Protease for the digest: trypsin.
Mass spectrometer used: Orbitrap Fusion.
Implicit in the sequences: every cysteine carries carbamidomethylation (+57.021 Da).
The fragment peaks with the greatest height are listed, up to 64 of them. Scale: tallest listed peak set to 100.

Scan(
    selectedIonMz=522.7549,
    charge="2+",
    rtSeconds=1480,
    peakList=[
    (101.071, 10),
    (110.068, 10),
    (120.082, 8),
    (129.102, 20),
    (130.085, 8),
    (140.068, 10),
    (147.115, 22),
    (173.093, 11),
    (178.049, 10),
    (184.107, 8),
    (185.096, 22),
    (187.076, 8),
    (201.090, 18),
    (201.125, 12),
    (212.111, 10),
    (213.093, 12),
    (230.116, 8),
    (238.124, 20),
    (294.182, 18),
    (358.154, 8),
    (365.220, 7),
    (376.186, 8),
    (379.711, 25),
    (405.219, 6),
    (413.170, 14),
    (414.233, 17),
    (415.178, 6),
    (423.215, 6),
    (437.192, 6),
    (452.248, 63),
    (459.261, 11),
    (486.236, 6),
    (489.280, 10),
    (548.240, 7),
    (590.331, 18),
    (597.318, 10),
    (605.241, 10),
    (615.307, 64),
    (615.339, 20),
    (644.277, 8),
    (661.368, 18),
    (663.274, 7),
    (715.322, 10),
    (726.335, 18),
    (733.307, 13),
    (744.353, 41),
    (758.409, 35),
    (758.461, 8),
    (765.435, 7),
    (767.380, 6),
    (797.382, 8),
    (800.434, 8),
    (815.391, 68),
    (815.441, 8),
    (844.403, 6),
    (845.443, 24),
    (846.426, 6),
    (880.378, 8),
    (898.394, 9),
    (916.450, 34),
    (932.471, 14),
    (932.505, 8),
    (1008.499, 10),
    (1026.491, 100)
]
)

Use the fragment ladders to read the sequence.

The neutral mass of the precursor (m/z 522.7549, 2+) is 1043.495 Da.

y ions, from the C-terminus, starting at water plus a proton (19.018):
y1 147.115: +128.097 = K
y2 294.182: +147.067 = F
y3 365.220: +71.038 = A
y4 452.248: +87.028 = S
y5 615.307: +163.059 = Y
y6 744.353: +129.046 = E
y7 815.391: +71.038 = A
y8 916.450: +101.059 = T
Subtracting the last y ion from MH+: 128.05 = Q

b-ion ladder, read starting at the N-terminus, from a single proton (1.007):
b2 230.116: +229.109 = a gap (could be Q + T, in either order)
b ion 898.394: +668.278 = residues not identified by this step
Last b ion to whole peptide (MH+, less water): 128.10 = K

The matching peptide is QTAEYSAFK; 1043.492 Da is its calculated mass.

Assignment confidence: 0.99
Fragment matches: y(7) 815.391 | y(5) 615.307 | y(4) 452.248 | y(6) 744.353 | y(8) 916.450 | y(1) 147.115 | y(1)-H2O 129.102 | y(6)-H2O 726.335 | y(2) 294.182 | b(4)-NH3 413.170 | b(7)-H2O 733.307 | int. TA 173.093 | a(1) 101.071 | b(8) 898.394 | imm F 120.082 | y(7)-H2O 797.382 | y(1)-NH3 130.085 | b(2) 230.116 | b(8)-H2O 880.378 | y(3) 365.220 | b(6)-NH3 663.274